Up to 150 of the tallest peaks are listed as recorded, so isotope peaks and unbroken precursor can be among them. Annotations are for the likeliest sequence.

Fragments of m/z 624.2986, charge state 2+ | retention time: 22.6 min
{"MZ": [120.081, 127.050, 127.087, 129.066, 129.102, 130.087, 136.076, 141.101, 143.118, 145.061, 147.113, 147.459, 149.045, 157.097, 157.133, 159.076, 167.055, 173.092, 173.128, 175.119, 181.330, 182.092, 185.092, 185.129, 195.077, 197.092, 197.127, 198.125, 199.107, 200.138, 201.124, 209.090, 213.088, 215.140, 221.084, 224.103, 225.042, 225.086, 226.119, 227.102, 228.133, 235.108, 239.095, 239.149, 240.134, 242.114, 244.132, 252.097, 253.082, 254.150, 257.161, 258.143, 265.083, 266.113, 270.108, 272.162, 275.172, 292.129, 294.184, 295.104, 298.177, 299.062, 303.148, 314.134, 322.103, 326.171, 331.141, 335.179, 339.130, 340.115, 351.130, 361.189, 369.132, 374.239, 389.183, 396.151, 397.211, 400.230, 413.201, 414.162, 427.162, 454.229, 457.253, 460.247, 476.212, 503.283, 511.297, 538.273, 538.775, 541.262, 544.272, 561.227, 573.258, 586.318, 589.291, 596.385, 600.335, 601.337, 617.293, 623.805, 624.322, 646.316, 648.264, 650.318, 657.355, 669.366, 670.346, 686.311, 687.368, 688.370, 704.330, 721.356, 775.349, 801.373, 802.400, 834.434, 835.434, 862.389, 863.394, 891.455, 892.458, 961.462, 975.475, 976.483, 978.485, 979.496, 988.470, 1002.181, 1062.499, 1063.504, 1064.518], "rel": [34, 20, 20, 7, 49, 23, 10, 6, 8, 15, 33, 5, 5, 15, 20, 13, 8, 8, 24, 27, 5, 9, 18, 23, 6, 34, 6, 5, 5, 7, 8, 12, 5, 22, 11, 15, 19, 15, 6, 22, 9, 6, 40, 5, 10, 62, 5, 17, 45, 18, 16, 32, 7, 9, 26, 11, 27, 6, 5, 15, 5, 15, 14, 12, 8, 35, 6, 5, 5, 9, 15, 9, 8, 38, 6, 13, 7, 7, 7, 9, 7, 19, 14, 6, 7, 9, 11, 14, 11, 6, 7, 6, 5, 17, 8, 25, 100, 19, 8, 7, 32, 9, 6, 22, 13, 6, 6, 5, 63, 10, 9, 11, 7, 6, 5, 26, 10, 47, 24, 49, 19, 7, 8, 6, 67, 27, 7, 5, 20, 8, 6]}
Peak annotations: 147.113: y1 +K, 275.172: y2 +Q, 374.239: y3 +V, 503.283: y4 +E, 600.335: y5 +P, 687.368: y6 +S, 834.434: y7 +F, 891.455: y8 +G, 978.485: y9 +S, 538.273: y10^2+ +P, 270.108: b2 +D(cam)P, 414.162: b4 +SG, 561.227: b5 +F, 648.264: b6 +S, 129.102: y1-18, 130.087: y1-17, 257.161: y2-18, 258.143: y2-17, 670.346: y6-17, 335.179: y6-18^2+, 961.462: y9-17, 252.097: b2-18, 339.130: b3-18, 396.151: b4-18, 145.061: a1, 242.114: a2, 292.129: internal-SGF, 314.134: internal-SPE, 326.171: internal-PEV, 389.183: internal-PSGF, 413.201: internal-SPEV, 454.229: internal-PEVQ, 476.212: internal-PSGFS, 120.081: F immonium, 538.775: y10^2+ isotope, 601.337: y5 isotope, 688.370: y6 isotope, 835.434: y7 isotope, 892.458: y8 isotope, 979.496: y9 isotope
First choice: D(cam)PSGFSPEVQK, probability 0.55; or (cam)-DPSGFSPEVQK, probability 0.35
The doubt is over which residue is modified.
Measured neutral mass: 1246.583 Da

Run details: Cleavage enzyme: trypsin. The spectra come from Q Exactive HF, and fragmentation was by HCD.